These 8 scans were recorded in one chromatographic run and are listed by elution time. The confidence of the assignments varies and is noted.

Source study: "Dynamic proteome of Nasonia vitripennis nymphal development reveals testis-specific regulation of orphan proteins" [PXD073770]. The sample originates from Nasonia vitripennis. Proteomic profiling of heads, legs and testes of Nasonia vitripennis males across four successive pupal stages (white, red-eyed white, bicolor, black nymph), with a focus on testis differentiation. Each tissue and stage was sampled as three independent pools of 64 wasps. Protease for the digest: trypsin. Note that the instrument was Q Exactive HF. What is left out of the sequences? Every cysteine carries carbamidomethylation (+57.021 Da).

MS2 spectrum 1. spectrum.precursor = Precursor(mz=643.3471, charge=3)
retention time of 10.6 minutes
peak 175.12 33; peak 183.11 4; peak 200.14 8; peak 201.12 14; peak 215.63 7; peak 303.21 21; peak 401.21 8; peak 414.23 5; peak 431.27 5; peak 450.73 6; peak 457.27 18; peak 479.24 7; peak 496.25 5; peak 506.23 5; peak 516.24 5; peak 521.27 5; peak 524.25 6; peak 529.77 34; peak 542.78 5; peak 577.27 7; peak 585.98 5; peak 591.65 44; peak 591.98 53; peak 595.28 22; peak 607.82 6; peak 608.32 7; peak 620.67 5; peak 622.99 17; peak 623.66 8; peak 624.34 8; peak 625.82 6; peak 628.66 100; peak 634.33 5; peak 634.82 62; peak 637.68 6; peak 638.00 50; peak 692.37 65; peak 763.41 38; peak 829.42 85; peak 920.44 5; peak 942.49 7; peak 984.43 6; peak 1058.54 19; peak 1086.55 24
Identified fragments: nothing assigned
Likeliest peptide: unknown
Several fragments fit a peptide of similar m/z: EVTGHAPYEKR (2+, m/z 643.83): y1 (175.12), y2 (303.21), b5 (524.25), b6 (595.28), y5 (692.37), y6 (763.41), y9 (1058.54)

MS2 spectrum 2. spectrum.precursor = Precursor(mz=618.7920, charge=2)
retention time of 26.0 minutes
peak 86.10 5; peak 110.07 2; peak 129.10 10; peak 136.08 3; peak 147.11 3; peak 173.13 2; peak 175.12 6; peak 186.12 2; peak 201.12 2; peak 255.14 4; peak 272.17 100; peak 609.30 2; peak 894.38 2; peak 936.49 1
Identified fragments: y1 +K (147.11), y7 (894.38), y1-H2O (129.10), imm. L/I (86.10)
Likeliest peptide: ITQELTDECK
Estimated probability: 60%
Alternatives: another sequence or form (40%)

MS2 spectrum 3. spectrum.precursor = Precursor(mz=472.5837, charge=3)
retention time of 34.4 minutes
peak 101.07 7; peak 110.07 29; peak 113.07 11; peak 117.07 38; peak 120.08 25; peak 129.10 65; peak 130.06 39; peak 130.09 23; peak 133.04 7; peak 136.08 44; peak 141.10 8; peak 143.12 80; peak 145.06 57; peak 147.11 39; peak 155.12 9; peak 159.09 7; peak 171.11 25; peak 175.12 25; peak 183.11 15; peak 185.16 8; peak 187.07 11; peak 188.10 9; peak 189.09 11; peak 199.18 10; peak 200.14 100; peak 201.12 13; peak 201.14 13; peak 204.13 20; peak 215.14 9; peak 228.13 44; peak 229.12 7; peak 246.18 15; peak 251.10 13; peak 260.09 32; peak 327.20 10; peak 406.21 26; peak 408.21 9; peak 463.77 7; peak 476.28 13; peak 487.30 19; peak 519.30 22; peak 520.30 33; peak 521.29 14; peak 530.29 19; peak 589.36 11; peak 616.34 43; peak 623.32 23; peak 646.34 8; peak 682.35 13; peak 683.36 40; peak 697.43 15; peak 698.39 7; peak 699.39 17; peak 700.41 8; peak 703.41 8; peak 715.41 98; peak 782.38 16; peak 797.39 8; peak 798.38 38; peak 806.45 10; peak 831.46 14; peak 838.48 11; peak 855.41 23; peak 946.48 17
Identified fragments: nothing assigned
Likeliest peptide: unassigned
Several fragments fit a peptide of similar m/z: SGDYLCVK (2+, m/z 471.22): b2 (145.06), y1 (147.11), y2 (246.18), b3 (260.09), y3 (406.21), y4 (519.30), y5 (682.35), y6 (797.39)

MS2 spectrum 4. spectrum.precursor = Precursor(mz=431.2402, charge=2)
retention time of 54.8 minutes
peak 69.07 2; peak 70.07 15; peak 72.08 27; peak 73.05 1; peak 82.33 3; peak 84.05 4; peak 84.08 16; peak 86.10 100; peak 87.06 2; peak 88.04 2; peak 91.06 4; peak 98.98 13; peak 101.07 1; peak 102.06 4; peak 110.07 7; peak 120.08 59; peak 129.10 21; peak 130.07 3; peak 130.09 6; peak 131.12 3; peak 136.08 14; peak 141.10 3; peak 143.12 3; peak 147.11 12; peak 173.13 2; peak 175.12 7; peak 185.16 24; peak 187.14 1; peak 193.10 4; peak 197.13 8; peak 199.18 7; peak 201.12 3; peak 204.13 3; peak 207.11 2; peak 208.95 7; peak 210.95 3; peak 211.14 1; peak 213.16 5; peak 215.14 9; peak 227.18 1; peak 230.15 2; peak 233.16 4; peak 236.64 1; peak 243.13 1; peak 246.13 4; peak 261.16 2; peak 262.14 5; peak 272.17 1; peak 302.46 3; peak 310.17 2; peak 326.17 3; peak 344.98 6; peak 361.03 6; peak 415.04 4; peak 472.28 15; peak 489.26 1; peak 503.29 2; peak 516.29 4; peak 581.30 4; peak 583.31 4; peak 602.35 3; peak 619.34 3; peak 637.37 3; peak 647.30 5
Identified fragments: y1 +K (147.11), y2 +D (262.14), y4 +PL (472.28), y4(2+) (236.64), y5 +F (619.34), y5(2+) (310.17), b2 +EI (243.13), y1-H2O (129.10), y1-NH3 (130.09), a1 (102.06), a2 (215.14), internal PL (211.14), internal IF-CO (233.16), internal IF (261.16), internal PLD (326.17), imm. P (70.07), imm. E-H2O (84.05), imm. K-NH3 (84.08), imm. L/I (86.10), imm. D (88.04), imm. F (120.08)
Likeliest peptide: EIFPLDK
Estimated probability: 25%
Alternatives: another sequence or form (75%)

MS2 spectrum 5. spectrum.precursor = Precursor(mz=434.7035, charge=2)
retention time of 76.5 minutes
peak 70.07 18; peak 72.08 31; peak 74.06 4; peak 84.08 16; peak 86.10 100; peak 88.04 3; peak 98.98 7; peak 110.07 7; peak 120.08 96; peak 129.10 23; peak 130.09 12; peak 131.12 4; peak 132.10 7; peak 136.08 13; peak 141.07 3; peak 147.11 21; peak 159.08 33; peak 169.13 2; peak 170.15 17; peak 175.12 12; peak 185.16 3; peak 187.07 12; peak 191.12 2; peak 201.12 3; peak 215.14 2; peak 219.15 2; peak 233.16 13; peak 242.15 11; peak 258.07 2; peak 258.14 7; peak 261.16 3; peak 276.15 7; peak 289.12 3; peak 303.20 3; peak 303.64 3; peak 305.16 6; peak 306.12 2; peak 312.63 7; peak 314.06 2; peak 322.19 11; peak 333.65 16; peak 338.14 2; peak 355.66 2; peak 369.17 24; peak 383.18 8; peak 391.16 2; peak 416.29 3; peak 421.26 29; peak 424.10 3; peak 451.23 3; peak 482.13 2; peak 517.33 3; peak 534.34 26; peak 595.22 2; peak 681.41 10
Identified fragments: nothing assigned
Likeliest peptide: no reliable match

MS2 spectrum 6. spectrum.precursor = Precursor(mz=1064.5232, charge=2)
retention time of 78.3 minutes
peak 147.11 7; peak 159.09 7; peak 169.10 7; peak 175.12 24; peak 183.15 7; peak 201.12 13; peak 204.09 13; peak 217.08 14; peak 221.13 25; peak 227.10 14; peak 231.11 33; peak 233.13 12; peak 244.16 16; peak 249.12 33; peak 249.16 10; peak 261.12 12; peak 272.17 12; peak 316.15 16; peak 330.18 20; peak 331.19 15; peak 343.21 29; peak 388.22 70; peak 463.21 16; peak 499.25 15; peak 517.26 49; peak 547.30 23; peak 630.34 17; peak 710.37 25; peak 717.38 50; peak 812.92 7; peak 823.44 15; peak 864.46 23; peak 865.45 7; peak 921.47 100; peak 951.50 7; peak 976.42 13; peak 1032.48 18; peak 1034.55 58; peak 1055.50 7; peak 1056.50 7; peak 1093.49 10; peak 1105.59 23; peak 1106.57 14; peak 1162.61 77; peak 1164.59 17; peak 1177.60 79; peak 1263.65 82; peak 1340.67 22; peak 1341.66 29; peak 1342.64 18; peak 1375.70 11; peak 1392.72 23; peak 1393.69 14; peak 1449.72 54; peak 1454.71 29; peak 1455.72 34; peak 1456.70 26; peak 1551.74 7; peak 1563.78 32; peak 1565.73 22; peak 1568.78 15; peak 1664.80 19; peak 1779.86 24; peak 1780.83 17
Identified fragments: nothing assigned
Likeliest peptide: no confident match

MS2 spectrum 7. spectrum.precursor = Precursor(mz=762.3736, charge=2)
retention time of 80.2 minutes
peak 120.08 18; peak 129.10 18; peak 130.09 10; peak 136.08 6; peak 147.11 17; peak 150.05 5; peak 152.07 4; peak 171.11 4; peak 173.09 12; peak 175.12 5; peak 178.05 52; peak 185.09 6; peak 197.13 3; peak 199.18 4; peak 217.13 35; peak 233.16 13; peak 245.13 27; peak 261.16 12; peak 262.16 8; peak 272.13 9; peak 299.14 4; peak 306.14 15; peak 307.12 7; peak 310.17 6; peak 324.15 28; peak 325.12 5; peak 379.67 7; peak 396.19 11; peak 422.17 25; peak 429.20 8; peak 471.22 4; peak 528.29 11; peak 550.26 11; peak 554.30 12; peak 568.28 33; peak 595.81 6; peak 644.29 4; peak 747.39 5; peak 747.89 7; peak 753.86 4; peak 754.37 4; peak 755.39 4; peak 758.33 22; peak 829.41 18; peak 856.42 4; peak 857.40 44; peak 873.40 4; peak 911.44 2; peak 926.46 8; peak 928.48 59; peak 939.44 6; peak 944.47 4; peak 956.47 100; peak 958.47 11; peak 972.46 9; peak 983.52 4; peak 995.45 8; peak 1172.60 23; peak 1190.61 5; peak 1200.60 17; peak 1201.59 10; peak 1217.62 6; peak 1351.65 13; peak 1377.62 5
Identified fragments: nothing assigned
Likeliest peptide: no peptide assigned

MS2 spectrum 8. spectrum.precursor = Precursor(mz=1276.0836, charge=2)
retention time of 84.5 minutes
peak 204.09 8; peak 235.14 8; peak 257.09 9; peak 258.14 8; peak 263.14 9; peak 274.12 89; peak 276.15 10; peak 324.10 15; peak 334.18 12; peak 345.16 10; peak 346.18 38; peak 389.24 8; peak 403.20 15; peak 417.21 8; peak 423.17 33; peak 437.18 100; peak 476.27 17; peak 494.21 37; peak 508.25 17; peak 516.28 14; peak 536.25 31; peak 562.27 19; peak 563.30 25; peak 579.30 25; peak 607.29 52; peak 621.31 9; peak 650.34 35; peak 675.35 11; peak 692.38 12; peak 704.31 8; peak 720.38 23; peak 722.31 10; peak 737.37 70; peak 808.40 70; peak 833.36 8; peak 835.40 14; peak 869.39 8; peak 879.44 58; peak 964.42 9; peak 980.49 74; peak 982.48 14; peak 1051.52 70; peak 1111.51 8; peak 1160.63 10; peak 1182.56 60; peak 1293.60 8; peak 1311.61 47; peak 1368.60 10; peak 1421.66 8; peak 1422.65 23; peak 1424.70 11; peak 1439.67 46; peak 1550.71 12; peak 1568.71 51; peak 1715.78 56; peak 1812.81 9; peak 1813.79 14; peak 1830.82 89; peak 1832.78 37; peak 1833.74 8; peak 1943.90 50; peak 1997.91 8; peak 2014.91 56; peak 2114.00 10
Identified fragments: nothing assigned
Likeliest peptide: unassigned
Several fragments fit a peptide of similar m/z: LCYVALDFEQEMATAASSSSLEK (2+, m/z 1275.59): b2 (274.12), y2 (276.15), y3 (389.24), b3 (437.18), y4 (476.27), b4 (536.25), y5 (563.30), b5 (607.29), y6 (650.34), b6 (720.38), y7 (737.37), y8 (808.40), b7 (835.40), y9 (879.44), y10 (980.49), y11 (1051.52), b9 (1111.51), y12 (1182.56), y13 (1311.61), y14 (1439.67), y15 (1568.71), y16 (1715.78), y17 (1830.82), y18 (1943.90), y20 (2114.00)